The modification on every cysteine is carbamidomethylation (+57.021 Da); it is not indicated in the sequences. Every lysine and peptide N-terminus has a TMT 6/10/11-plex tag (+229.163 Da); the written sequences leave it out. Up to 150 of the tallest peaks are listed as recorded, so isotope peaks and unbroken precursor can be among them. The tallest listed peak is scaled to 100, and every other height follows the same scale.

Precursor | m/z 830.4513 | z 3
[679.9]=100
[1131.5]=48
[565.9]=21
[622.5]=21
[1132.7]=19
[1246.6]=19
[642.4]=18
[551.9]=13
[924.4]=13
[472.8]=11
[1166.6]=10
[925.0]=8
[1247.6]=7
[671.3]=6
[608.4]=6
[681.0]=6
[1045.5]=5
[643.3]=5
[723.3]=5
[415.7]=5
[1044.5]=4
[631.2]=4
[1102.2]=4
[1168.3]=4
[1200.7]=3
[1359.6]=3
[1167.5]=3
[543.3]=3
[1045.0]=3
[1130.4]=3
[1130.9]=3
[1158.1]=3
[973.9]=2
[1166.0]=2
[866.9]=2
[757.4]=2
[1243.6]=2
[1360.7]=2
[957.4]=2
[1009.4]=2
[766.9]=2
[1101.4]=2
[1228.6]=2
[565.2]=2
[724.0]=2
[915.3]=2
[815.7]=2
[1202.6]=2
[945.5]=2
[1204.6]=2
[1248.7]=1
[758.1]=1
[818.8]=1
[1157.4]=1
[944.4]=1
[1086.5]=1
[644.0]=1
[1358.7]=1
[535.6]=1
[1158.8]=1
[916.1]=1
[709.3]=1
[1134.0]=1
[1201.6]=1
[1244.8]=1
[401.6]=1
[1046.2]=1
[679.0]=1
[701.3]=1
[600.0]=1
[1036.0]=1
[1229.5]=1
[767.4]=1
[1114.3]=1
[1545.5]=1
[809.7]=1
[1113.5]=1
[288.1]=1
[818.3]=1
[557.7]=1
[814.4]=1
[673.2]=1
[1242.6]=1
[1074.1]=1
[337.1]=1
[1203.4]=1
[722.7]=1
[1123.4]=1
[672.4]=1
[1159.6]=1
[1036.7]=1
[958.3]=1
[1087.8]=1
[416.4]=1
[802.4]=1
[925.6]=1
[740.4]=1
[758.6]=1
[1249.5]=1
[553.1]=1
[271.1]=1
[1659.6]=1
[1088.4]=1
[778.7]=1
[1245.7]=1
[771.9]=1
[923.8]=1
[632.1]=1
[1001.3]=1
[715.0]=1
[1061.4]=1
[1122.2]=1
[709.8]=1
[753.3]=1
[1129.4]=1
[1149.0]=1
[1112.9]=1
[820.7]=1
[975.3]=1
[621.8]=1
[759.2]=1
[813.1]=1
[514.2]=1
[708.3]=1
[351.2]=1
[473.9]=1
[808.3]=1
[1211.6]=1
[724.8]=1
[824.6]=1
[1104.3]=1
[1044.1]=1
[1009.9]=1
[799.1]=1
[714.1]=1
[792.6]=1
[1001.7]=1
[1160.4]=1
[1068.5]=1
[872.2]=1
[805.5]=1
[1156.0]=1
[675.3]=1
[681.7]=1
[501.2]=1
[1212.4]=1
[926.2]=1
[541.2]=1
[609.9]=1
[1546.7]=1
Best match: NKENWLN(deam)SSEADVAALIR (0.85)
Calculated mass: 2488.3327 Da
Matched intensity: 67%
Observed mass: 2488.332 Da
Annotation: y5 at 543.3, y6 at 642.4, y7 at 757.4, y9 at 957.4, y10 at 1044.5, y11 at 1131.5, y12 at 1246.6, y13 at 1359.6, b3^2+ at 415.7, b4^2+ at 472.8, b5^2+ at 565.9, b6 at 1243.6, b6^2+ at 622.5, b7^2+ at 679.9, b8^2+ at 723.3, b9^2+ at 766.9, b11^2+ at 866.9, b12^2+ at 924.4, b13^2+ at 973.9, b14^2+ at 1009.4, b15^2+ at 1045.5, b17^2+ at 1158.1, y6 iso1 at 643.3, y9 iso1 at 958.3, y11 iso1 at 1132.7, b6 iso1 at 1244.8, y12 iso1 at 1247.6, y13 iso1 at 1360.7

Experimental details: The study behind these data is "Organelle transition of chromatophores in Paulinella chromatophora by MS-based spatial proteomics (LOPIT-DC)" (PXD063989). The specimen is from Paulinella chromatophora. Conditions of this sample: material: cells; channels: 10 differential centrifugation fractions plus whole cell lysate. Digestion protease: trypsin. Acquisition details: instrument Orbitrap Fusion Lumos, fragmentation CID. Fragment m/z values are accurate only to about 0.5.